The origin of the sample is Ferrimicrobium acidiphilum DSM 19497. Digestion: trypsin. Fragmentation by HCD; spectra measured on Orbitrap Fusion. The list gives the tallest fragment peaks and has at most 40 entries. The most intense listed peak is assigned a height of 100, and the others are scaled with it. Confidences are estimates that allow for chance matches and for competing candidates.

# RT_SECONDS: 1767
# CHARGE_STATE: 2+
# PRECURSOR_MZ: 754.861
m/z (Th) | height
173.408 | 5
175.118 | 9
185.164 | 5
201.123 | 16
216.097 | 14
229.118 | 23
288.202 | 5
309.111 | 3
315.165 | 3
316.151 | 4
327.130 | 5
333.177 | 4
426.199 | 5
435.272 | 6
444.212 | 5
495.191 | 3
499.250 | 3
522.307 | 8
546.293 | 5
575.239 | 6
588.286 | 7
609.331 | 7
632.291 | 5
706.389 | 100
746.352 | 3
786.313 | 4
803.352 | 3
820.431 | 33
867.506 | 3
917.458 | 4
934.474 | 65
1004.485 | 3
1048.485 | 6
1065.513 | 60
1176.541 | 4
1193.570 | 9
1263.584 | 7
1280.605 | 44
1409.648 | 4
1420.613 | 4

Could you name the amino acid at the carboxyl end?
R, arginine.

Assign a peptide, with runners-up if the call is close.
VESQMNNPSSFLR [secure]

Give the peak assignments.
175.118,y1
201.123,a2
216.097,int. SQ
229.118,b2
288.202,y2
316.151,b3
426.199,b4-H2O
435.272,y3
444.212,b4
522.307,y4
588.286,y10-H2O^2
609.331,y5
632.291,y11-NH3^2
706.389,y6
746.352,precursor-NH3^2
786.313,b7-NH3
820.431,y7
917.458,y8-NH3
934.474,y8
1048.485,y9-NH3
1065.513,y9
1176.541,y10-NH3
1193.570,y10
1263.584,y11-NH3
1280.605,y11
1409.648,y12

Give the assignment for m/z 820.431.
Ion y7 is the peak at m/z 820.431: the last 7 residues (NPSSFLR), charge 1+.

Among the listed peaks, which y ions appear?
y1, y2, y3, y4, y5, y6, y7, y8, y9, y10, y11 and y12.

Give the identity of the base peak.
Ion y6 is the peak at m/z 706.389: the last 6 residues (PSSFLR), charge 1+.

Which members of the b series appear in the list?
b2, b3 and b4.